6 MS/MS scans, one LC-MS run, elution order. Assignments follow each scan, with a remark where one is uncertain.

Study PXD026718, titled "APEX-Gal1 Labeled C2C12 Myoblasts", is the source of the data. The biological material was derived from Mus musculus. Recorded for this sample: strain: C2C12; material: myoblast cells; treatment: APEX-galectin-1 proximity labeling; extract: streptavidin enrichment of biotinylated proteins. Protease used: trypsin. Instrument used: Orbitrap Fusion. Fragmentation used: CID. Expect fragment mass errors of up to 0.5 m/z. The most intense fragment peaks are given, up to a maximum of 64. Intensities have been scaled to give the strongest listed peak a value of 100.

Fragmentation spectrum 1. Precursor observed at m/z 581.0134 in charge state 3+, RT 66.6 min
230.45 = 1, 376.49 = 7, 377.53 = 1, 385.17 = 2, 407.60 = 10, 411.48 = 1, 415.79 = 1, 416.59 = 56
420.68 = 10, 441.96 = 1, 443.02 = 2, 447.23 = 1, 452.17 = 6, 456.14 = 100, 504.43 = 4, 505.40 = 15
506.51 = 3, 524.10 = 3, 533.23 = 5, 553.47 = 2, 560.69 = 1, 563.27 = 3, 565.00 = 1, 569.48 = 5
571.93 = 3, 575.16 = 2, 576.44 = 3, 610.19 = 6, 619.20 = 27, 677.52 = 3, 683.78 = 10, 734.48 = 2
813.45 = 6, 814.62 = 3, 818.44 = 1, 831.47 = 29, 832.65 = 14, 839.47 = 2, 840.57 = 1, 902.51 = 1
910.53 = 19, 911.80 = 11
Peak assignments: y1 +K(+229.16) 376.49; y2 +E 505.40; y3 +A 576.44; y4 +T 677.52; y5 +G 734.48; y6 +P 831.47; y6++ 416.59; y7++ +A 452.17; b6 839.47; b6++ 420.68; b7 +A 910.53; b7++ 456.14; b8++ +P 504.43; b9++ +G 533.23; b11++ +TA 619.20; y6-H2O 813.45; y6-H2O++ 407.60; b9-H2O++ 524.10; b12++ or y12-H2O++ 683.78; y1 isotope 377.53; y2 isotope 506.51; y6-H2O isotope 814.62; y6 isotope 832.65; b6 isotope 840.57
Assignment: K(+229.16)PLEAAAPGTAEK(+229.16)
Assignment confidence: likely
Competing matches: (+229.16)-KPLEAAAPGTAEK(+229.16) - long shot

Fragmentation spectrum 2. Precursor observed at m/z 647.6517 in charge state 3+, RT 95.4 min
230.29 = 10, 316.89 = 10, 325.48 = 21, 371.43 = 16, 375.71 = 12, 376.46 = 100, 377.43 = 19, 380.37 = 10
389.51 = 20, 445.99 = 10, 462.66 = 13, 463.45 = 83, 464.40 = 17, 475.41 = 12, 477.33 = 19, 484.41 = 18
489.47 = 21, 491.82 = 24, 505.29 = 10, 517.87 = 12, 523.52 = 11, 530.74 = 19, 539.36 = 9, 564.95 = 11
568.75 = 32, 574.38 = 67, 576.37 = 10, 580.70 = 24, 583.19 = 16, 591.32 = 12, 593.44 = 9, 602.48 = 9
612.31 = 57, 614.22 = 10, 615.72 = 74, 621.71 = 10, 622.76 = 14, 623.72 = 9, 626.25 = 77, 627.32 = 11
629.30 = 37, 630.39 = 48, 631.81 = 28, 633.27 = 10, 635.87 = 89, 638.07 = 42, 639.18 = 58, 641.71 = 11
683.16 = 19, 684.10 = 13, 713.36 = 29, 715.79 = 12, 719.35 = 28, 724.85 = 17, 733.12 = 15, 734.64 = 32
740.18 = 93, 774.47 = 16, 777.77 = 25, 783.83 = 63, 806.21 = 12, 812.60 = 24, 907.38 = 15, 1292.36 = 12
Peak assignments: y1 +K(+229.16) 376.46; y2 +S 463.45; y3++ +W 325.48; y4 +Q 777.77; y4++ 389.51; y6++ +SL 489.47; y8++ +TG 568.75; y9++ +S 612.31; b7 719.35; b9 +ST 907.38; b12++ +GSL 583.19; b14++ +QW 740.18; b15++ +S 783.83; b6-H2O 630.39; b13-H2O++ 638.07; b15-H2O++ 774.47; y1 isotope 377.43; y2 isotope 464.40
Assignment: MAPSTC(+57.02)ASTGSLQWSK(+229.16)
Assignment confidence: near certain

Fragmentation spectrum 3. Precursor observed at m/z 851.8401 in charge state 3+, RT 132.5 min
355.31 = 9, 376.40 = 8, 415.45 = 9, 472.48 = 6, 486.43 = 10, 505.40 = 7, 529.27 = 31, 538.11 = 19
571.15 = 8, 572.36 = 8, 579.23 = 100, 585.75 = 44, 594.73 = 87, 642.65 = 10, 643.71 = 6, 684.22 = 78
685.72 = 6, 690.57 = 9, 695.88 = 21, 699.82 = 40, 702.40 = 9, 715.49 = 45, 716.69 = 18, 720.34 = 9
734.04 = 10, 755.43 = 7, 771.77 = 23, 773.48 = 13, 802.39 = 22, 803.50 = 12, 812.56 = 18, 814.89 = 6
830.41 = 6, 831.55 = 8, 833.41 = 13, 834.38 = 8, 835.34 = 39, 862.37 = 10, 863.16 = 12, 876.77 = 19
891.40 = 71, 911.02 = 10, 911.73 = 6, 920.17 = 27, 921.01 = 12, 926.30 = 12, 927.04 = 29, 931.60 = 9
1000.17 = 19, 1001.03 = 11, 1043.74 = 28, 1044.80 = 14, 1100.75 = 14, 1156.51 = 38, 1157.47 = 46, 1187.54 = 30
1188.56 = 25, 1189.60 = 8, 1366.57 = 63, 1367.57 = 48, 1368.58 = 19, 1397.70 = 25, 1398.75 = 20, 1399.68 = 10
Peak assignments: y2 +EK(+229.16) 505.40; y4 +PI 715.49; y5 +S 802.39; y6 +E 931.60; y8 +PQ 1156.51; y10 +PL 1366.57; y11++ +K(+229.16) 862.37; y12++ +G 891.40; y13++ +A 927.04; y14++ +F 1000.17; y15++ +S 1043.74; b6 702.40; b7 +A 773.48; b8 +G 830.41; b9 +K(+229.16) 1187.54; b9++ 594.73; b10++ +P 642.65; b11 +L 1397.70; b11++ 699.82; b14++ +PQE 876.77; b15++ +S 920.17; b5-NH3 538.11; b7-H2O 755.43; b15-H2O++ 911.02; y10++ or b6-H2O 684.22; y4 isotope 716.69; y5 isotope 803.50; b9 isotope 1188.56; y10 isotope 1367.57; b11 isotope 1398.75
Assignment: IQILSFAGK(+229.16)PLPQESPIEK(+229.16)
Assignment confidence: near certain

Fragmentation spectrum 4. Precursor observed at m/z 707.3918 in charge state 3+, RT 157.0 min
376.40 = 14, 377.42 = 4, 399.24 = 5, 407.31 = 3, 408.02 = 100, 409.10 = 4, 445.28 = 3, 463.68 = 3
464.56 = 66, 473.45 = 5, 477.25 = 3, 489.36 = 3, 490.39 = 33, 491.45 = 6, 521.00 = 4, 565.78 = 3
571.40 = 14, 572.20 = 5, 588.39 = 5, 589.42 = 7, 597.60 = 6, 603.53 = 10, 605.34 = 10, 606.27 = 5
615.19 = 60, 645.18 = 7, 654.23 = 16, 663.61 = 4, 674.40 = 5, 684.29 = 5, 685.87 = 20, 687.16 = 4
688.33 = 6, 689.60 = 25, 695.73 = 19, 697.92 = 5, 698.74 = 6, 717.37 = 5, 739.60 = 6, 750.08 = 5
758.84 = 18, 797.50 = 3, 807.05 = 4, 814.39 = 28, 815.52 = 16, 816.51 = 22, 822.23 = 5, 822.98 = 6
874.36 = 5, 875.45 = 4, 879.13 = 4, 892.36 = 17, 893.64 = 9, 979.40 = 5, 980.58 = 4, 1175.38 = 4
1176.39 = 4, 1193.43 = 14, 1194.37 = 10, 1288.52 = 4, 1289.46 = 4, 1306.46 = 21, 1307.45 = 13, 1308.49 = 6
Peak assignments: y1 +K(+229.16) 376.40; y3 +IN 603.53; y4 +N 717.37; y5 +P 814.39; y5++ 408.02; y6++ +L 464.56; y8++ +TL 571.40; y9++ +S 615.19; y11++ +TW 758.84; y13++ +LQ 879.13; b4 477.25; b5 +Q 605.34; b7 +TW 892.36; b8 +S 979.40; b10 +TL 1193.43; b11 +L 1306.46; b11++ 654.23; y5-NH3 797.50; b6-H2O 688.33; b7-H2O 874.36; y2 or b8++ 490.39; y1 isotope 377.42; y5 isotope 815.52; b10 isotope 1194.37; b11 isotope 1307.45
Assignment: AEYLQTWSTLLPNINK(+229.16)
Assignment confidence: near certain

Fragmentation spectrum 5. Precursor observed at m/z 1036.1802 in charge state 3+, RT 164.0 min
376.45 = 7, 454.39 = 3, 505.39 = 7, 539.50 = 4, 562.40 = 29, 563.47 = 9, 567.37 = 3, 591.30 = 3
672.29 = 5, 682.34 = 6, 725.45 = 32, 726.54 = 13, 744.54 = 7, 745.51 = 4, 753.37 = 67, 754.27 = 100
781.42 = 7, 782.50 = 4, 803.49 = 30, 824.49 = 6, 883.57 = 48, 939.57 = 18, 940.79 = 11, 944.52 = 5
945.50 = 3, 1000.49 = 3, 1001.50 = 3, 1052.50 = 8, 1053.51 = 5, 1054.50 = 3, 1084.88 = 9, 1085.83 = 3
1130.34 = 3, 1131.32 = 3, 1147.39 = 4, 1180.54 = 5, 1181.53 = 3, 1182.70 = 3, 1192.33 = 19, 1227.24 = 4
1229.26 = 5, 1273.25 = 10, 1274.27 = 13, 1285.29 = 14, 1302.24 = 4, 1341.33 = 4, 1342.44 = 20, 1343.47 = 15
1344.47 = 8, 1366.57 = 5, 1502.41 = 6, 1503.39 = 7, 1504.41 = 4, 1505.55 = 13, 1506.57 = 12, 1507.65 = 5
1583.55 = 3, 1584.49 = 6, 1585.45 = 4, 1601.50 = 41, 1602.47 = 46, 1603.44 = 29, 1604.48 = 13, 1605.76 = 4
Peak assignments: y2 +EK(+229.16) 505.39; y3 +G 562.40; y4 +Y 725.45; y5 +V 824.49; y7 +LD 1052.50; y8 +Q 1180.54; y11 +PDL 1505.55; y11++ 753.37; y19++ 1227.24; y21++ +LD 1341.33; b9 1000.49; b11 +DN 1229.26; b12 +I 1342.44; b13 +C(+57.02) 1502.41; b14 +V 1601.50; b19++ 1084.88; b22++ +DVY 1273.25; b14-H2O 1583.55; y14++ or y6 939.57; y3 isotope 563.47; y4 isotope 726.54; y7 isotope 1053.51; y8 isotope 1181.53; b12 isotope 1343.47; y11 isotope 1506.57; b14 isotope 1602.47
Assignment: AQILLDC(+57.02)GEDNIC(+57.02)VPDLQLDVYGEK(+229.16)
Assignment confidence: near certain

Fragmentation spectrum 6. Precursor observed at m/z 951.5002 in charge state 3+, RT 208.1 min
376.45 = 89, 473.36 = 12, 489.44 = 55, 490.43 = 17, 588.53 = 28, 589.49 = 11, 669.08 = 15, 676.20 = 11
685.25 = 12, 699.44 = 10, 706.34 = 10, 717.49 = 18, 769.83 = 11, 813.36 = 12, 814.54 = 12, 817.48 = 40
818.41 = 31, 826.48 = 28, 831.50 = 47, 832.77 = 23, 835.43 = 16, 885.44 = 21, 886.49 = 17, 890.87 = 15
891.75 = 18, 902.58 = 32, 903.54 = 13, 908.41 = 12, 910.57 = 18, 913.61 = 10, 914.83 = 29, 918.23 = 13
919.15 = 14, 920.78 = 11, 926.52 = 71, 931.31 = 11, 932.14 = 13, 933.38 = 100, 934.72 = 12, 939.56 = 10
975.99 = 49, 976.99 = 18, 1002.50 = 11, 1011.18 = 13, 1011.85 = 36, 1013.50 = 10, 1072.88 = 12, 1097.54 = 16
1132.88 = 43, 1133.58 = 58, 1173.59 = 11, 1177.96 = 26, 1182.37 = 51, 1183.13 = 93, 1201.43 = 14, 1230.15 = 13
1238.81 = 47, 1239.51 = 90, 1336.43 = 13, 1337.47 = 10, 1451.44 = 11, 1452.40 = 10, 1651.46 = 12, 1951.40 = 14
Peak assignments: y1 +K(+229.16) 376.45; y2 +L 489.44; y3 +V 588.53; y4 +E 717.49; y5 +N 831.50; y6 +A 902.58; y15++ 908.41; b4 706.34; b5 +E 835.43; b12++ 769.83; b13++ +I 826.48; b14++ +E 890.87; b15++ +A 926.52; b16++ +V 975.99; b17++ +A 1011.85; b19++ +NE 1132.88; b20++ +V 1182.37; b21++ +L 1239.51; y4-H2O 699.44; b17-H2O++ 1002.50; b20-H2O++ 1173.59; b21-H2O++ 1230.15; b5-H2O or b13-H2O++ 817.48; y2 isotope 490.43; y3 isotope 589.49; y6 isotope 903.54
Assignment: (+229.16)-N(+0.98)FLTEDSADLDSIEAVANEVLK(+229.16)
Assignment confidence: very likely